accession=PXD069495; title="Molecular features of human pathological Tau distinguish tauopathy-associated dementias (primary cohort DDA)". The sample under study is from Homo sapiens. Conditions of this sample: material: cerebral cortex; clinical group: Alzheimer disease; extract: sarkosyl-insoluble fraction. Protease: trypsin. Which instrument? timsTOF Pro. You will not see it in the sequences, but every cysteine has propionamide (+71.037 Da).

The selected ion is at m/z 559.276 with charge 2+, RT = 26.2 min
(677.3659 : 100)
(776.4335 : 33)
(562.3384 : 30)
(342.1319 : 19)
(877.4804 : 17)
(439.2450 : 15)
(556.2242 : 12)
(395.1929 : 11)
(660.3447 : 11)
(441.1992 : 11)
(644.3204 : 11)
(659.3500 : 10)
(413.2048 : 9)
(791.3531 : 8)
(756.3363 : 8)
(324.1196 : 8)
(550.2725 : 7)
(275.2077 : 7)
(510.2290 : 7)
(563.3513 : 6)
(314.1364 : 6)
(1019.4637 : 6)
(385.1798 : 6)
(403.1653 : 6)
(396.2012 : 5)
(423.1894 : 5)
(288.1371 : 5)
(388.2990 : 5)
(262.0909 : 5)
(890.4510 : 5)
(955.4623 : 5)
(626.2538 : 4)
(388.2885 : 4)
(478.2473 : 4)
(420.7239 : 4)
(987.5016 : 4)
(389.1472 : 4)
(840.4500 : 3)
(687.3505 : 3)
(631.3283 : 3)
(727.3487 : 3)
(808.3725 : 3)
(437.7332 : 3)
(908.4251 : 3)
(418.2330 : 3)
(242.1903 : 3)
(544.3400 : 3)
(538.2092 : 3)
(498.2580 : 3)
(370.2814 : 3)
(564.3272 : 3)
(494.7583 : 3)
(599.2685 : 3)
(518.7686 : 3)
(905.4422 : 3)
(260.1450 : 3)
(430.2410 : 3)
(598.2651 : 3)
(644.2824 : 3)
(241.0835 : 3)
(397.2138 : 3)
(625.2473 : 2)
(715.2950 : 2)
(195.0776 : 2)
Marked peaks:
ion	m/z
y_2 +KK	275.2077
y_3 +L	388.2885
y_4 +C	562.3384
y_5 +D	677.3659
y_6 +V	776.4335
y_7 +T	877.4804
y_7^2+	439.2450
b_2 +(pyro)-QE	241.0835
b_3 +T	342.1319
b_4 +V	441.1992
b_5 +D	556.2242
y_3-18	370.2814
y_5-18	659.3500
y_5-17	660.3447
y_7-18^2+	430.2410
y_8-18^2+	494.7583
b_3-18	324.1196
b_4-18	423.1894
b_5-18	538.2092
a_3	314.1364
a_4	413.2048
parent-18^2+	550.2725
internal-CL-28	260.1450
internal-CL	288.1371
internal-VDC	389.1472
internal-DCL	403.1653
Candidate: (pyro)-QETVDCLKK (confidence 0.90)
Mods: cyclisation to pyroglutamate on the N-terminus; Formula: C47H80N12O17S; Calculated monoisotopic mass: 1116.5485 Da; Intensity explained: 67%; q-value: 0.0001; Measured neutral mass: 1116.537 Da; Stretches of unproven order: Q1-E2